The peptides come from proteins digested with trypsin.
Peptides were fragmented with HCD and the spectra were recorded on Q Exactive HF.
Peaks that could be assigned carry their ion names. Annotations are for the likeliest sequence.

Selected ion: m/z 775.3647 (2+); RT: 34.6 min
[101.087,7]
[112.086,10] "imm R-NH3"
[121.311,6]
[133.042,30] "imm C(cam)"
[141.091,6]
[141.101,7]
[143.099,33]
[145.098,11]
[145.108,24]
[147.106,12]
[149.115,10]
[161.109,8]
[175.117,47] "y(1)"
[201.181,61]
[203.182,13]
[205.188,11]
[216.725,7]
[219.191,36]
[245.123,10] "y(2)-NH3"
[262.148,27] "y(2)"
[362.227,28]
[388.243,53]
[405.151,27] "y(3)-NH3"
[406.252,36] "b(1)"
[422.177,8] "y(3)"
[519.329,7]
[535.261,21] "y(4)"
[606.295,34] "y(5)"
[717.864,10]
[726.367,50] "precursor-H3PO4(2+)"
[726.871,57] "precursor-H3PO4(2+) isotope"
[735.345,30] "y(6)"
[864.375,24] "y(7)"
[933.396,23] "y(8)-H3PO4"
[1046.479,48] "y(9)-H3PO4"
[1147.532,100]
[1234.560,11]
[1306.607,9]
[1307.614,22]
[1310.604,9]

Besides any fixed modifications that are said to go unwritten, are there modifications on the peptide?
Yes. To report: an iTRAQ 8-plex tag on the N-terminus, phosphorylation on S3 and carbamidomethylation on C8.

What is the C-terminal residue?
R, arginine.

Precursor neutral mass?
The value is 1548.715 Da, the product of (m/z − 1.00728) and 2.

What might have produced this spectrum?
1. [+304.2054]-TIS[+79.9663]EEALC[+57.0215]SR (confidence 0.99)

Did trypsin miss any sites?
Zero.